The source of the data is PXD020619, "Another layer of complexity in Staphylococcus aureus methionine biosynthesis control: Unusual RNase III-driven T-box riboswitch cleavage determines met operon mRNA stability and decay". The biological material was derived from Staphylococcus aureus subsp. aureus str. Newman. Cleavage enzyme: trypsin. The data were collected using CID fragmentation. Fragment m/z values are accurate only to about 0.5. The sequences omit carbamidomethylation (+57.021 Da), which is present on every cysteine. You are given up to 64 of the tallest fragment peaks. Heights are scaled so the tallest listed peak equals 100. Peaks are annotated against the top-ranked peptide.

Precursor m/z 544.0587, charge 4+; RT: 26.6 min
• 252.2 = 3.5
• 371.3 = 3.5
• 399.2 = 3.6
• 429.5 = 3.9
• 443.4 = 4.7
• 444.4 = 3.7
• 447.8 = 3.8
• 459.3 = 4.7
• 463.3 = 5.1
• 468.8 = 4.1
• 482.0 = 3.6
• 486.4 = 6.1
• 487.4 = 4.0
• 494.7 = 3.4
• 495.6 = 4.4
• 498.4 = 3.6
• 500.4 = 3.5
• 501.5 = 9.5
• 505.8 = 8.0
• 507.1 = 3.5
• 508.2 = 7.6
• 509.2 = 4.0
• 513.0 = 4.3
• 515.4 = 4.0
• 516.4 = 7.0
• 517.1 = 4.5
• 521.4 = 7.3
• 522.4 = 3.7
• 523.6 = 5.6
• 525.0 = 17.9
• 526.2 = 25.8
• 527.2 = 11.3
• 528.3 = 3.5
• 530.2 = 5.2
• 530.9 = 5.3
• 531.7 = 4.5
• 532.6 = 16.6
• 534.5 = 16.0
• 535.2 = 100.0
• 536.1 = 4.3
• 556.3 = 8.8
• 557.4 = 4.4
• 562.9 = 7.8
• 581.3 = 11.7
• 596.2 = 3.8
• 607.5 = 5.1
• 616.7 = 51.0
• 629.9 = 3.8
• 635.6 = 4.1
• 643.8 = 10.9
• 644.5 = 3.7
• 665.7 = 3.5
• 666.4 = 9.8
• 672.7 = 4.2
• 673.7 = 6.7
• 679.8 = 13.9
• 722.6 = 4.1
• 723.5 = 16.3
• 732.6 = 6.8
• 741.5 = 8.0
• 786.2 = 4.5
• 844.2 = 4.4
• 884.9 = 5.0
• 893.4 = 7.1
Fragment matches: b3 = 443.4, b12^3 = 501.5, b13^3 = 525.0, b8^2 = 526.2, b4 = 556.3, b4+i = 557.4, b10^2 = 643.8
Hits:
#1 R(+10)IYIK(+8)DENVHTNANVK(+8)PK(+8) (0.99)
Calculated mass: 2172.2105 Da; Error: -2.2 ppm; Share of listed intensity explained: 15%; Bonds covered: 6 of 17; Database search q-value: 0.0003; Protein: Pyruvate carboxylase (pycA, A0A0H3JRU9); Position in protein: 1054-1071; Species: Staphylococcus aureus; Residues whose order the peaks leave open: R1-Y3, K5-N8, V9-H10, T11-N12, N14-K18